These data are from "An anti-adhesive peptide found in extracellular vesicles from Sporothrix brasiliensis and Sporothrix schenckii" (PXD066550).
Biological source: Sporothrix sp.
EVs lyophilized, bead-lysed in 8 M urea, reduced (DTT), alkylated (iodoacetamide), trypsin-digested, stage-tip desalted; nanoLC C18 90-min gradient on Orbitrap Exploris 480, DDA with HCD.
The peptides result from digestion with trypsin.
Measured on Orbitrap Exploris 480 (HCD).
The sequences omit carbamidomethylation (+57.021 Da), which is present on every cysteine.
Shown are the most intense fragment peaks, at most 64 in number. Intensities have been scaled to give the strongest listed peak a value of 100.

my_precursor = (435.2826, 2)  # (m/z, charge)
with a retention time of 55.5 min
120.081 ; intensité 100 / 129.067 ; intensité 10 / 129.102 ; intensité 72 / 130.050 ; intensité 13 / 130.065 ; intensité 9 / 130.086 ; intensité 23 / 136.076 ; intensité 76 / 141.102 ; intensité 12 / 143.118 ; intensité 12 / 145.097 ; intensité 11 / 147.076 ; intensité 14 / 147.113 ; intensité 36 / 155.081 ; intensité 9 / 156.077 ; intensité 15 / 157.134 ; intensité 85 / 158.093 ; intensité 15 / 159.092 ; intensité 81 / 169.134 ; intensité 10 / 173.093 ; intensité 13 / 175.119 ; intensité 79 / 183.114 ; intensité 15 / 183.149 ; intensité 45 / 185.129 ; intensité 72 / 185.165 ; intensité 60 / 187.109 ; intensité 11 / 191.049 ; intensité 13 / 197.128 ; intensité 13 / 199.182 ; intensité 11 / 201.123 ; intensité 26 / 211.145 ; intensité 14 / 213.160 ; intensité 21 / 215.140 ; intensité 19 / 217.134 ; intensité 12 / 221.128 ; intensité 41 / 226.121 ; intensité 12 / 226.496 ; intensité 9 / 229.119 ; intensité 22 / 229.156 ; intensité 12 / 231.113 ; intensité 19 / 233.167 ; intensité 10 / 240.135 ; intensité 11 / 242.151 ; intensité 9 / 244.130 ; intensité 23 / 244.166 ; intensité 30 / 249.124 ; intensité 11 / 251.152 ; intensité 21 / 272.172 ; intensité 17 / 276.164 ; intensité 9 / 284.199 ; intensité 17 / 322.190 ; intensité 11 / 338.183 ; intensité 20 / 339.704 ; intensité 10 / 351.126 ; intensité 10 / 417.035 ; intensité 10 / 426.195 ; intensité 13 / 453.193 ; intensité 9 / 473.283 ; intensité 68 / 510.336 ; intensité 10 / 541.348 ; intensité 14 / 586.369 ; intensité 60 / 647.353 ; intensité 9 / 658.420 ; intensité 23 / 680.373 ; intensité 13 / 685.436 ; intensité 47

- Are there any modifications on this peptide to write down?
  The answer is no.

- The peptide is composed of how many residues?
  Length: 9 residues.

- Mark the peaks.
  175.119  y1 +R
473.283  y5
586.369  y6 +I
685.436  y7 +V
185.129  b2 +AI
284.199  b3 +V
158.093  y1-17
157.134  a2
242.151  internal IGA

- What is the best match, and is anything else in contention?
  AIVIGALGR 0.95

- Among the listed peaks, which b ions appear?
  b2 and b3.